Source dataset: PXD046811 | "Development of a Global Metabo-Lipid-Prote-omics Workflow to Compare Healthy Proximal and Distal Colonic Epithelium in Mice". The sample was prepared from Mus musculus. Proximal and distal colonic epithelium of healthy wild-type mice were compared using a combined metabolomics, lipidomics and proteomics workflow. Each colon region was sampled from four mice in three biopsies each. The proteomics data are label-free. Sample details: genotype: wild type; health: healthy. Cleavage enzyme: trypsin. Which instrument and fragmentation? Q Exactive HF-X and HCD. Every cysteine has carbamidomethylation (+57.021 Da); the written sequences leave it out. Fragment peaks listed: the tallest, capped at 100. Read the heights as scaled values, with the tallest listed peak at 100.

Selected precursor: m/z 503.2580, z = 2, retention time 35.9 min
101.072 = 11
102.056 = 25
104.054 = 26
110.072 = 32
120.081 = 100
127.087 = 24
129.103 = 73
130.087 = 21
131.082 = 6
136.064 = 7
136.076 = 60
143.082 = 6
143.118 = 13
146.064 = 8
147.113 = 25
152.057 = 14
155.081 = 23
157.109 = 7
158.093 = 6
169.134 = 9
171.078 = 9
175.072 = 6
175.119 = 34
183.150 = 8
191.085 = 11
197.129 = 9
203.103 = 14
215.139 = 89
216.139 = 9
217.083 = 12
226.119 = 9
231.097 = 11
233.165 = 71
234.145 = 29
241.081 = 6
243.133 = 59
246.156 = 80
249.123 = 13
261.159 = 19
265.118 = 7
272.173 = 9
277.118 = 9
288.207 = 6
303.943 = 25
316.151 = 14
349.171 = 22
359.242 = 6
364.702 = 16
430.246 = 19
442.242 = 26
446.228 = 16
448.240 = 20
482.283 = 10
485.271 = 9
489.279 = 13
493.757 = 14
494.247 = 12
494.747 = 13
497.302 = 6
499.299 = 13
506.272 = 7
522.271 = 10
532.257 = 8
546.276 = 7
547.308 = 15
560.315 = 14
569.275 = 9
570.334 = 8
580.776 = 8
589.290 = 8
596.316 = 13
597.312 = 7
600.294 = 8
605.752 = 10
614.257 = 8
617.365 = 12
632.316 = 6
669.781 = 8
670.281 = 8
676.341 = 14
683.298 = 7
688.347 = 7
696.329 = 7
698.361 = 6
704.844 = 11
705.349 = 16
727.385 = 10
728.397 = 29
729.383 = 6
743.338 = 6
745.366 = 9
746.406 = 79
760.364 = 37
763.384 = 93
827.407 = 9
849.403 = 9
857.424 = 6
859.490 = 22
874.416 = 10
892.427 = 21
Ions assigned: y1+ +K 147.113; y2+ +S 234.145; y3+ +D 349.171; y4+ +V 448.240; y5+ +V 547.308; y7+ +SE 763.384; y8+ +E 892.427; b2+ +LE 243.133; y1-H2O+ 129.103; y1-NH3+ 130.087; y7-H2O+ 745.366; y8-H2O+ 874.416; a2+ 215.139; p-H2O++ 494.247; p-NH3++ 494.747; int(SEV) 316.151; immonium E 102.056
Shortlist:
1. LESEVVDSK - high, 99%
Elemental formula: C42H72N10O18 | Calculated mass: 1004.5026 Da | Matched intensity: 29% | Backbone bonds with an ion: 7 of 8 | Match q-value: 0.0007 | Taxon: Mus musculus | Observed mass: 1004.501 Da | Order taken from the database: S3-E4